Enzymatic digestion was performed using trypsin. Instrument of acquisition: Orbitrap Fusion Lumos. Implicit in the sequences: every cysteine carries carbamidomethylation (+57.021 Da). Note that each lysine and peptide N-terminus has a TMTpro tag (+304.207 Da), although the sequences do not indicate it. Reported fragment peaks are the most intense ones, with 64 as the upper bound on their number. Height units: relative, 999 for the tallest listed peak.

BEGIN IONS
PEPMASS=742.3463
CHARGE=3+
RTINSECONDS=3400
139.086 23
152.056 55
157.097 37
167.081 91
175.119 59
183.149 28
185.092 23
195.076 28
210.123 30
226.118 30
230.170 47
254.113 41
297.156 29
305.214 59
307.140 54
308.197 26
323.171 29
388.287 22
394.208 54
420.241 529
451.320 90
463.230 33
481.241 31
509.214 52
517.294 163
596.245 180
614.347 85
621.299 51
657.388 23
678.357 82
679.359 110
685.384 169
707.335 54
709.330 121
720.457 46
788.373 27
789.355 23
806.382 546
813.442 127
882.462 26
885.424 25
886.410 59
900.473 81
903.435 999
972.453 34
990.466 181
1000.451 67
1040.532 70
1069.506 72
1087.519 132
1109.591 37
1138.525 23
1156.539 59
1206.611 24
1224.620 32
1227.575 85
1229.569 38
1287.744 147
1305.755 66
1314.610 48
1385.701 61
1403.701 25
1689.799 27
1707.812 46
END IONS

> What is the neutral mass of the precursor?
In daltons, 2224.017, from (m/z − 1.00728) × 3.

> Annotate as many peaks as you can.
internal PS-CO (157.097), internal PS-H2O (167.081), y1 (175.119), internal PS (185.092), internal PAG (226.118), internal PAGA (297.156), whole tag (305.214), internal PPL (308.197), internal PPAG (323.171), internal PPAGA (394.208), b1 (420.241), internal PPAGAS (481.241), y4 (509.214), b2 (517.294), y5 (596.245), b3 (614.347), a4 (657.388), b4 (685.384), y6 (709.330), y7-H2O (788.373), y7-NH3 (789.355), y7 (806.382), b6 (813.442), b7-H2O (882.462), y8-H2O (885.424), y8-NH3 (886.410), b7 (900.473), y8 (903.435), y9-H2O (972.453), y9 (990.466), b9-H3PO4 (1040.532), y10-H2O (1069.506), y10 (1087.519), y11-H3PO4 (1156.539), b11-H3PO4 (1224.620), y12-H3PO4 (1227.575), y13-H3PO4 (1314.610), y18-H3PO4 (1707.812)

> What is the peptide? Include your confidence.
DPPAGASAS(+79.97)PSPPLSSCSR, 99%

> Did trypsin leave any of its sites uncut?
None present.

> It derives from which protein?
Polycystin-2 (Pkd2, O35245), residues 62 to 80.